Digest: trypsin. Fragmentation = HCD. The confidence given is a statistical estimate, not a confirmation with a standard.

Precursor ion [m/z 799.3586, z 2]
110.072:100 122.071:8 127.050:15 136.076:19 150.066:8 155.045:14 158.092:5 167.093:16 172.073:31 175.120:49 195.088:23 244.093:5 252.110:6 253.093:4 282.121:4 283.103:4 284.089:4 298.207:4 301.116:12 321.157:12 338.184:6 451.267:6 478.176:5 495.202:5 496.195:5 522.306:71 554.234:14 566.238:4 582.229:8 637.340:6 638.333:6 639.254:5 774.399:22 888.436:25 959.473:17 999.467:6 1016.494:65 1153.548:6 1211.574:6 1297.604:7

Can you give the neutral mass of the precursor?
From (m/z − 1.00728) × 2 we get 1596.703 Da.

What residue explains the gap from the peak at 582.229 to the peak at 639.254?
Gap: 57.025 | Match: glycine (G) | Residue mass: 57.021

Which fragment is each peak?
| m/z | ion |
|---|---|
| 175.120 | y1 +R |
| 338.184 | y2 +Y |
| 451.267 | y3 +L |
| 522.306 | y4 +A |
| 774.399 | y6 +HD |
| 888.436 | y7 +N |
| 959.473 | y8 +A |
| 1016.494 | y9 +G |
| 1153.548 | y10 +H |
| 1297.604 | y12 +SG |
| 172.073 | b2 +GN |
| 301.116 | b3 +E |
| 582.229 | b6 +SGH |
| 639.254 | b7 +G |
| 158.092 | y1-17 |
| 321.157 | y2-17 |
| 999.467 | y9-17 |
| 155.045 | b2-17 |
| 283.103 | b3-18 |
| 284.089 | b3-17 |
| 554.234 | a6 |
| 167.093 | internal GH-28 |
| 195.088 | internal GH |
| 244.093 | internal NE |
| 252.110 | internal NH |
| 253.093 | internal HD |
| 282.121 | internal SGH |
| 110.072 | imm(H) |
| 136.076 | imm(Y) |

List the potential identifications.
GNESGHGANHDALYR
How sure: 0.99

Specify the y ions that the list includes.
y1, y2, y3, y4, y6, y7, y8, y9, y10 and y12.